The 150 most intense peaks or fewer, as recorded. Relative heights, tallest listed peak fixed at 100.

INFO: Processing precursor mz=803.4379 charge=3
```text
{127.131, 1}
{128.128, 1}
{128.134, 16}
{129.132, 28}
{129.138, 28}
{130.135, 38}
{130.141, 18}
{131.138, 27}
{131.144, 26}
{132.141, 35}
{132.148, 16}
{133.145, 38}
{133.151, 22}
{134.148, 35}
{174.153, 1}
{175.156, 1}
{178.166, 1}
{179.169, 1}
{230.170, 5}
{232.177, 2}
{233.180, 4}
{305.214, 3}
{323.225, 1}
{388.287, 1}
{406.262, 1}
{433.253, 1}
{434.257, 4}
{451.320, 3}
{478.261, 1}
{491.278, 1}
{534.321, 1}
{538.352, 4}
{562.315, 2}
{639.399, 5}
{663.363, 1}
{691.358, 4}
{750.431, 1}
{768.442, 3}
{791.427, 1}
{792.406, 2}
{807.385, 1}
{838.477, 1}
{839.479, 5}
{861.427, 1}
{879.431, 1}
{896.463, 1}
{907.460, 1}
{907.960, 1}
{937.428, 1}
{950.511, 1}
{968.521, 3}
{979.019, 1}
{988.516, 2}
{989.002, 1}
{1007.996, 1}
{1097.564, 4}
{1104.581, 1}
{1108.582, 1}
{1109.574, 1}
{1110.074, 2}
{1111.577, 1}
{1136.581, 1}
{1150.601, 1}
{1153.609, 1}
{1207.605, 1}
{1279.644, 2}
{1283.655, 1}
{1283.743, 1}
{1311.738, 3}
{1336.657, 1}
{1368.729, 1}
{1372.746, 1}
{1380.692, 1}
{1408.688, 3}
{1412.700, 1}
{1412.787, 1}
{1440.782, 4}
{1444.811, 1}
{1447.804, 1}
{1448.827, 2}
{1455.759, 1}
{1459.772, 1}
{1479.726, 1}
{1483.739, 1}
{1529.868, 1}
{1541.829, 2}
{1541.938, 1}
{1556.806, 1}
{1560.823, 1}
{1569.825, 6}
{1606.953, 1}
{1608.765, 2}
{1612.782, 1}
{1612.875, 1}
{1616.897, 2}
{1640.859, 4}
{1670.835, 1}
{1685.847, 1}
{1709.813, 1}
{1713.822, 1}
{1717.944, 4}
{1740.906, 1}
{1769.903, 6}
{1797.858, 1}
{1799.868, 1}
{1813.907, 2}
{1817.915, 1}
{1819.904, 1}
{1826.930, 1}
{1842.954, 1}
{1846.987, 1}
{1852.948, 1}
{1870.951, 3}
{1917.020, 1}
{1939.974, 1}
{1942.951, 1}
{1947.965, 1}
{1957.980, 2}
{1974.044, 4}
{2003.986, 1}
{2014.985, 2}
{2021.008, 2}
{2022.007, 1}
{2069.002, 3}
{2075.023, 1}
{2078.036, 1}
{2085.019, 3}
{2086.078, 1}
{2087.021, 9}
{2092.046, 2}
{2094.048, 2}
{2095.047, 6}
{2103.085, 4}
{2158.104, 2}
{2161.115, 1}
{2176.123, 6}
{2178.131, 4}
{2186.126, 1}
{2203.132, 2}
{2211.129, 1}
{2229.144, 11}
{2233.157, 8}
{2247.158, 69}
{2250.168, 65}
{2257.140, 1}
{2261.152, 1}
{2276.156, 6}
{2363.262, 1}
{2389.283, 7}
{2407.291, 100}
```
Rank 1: (tmtpro)-EGAETSK(tmtpro)EEAETSK(tmtpro) (almost certain)
Mods: a TMTpro tag on the N-terminus, a TMTpro tag on K7 and a TMTpro tag on K14; Chemical formula: C83[13C]21H173N19[15N]6O38; Calculated monoisotopic mass: 2407.2900 Da; Precursor error: +0.8 ppm; Share of listed intensity explained: 52%; Precursor neutral mass: 2407.292 Da; Stretches of unproven order: none
Peaks accounted for:
reporter ion	127.131
reporter ion	128.128
reporter ion	128.134
reporter ion	129.132
reporter ion	129.138
reporter ion	130.135
reporter ion	130.141
reporter ion	131.138
reporter ion	131.144
reporter ion	132.141
reporter ion	132.148
reporter ion	133.145
reporter ion	133.151
reporter ion	134.148
intact tag	305.214
a(1)	406.262
b(1)	434.257
y(1)	451.320
b(2)	491.278
a(3)	534.321
y(2)	538.352
b(3)	562.315
y(3)	639.399
a(4)	663.363
b(4)	691.358
y(4)-18	750.431
y(4)	768.442
b(5)	792.406
y(5)	839.479
b(6)-18	861.427
b(6)	879.431
y(6)-18	950.511
y(6)	968.521
y(13)-18(2+)	979.019
y(7)	1097.564
a(7)	1283.743
b(7)	1311.738
a(8)	1412.787
b(8)	1440.782
y(8)	1529.868
a(9)	1541.829
b(9)	1569.825
a(10)	1612.875
y(9)	1616.897
b(10)	1640.859
y(10)	1717.944
b(11)	1769.903
a(12)	1842.954
y(11)	1846.987
b(12)-18	1852.948
b(12)	1870.951
b(13)-18	1939.974
b(13)	1957.980

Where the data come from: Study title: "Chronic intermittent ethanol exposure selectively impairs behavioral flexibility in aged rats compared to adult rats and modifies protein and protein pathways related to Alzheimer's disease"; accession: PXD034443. Sampled organism(s): Rattus norvegicus. Sample details: material: hippocampus; time: aged (70 weeks old at start); tmt mix: ethanol gavage and water gavage rats; fraction: 14. Enzyme: trypsin. MS used: Q Exactive HF.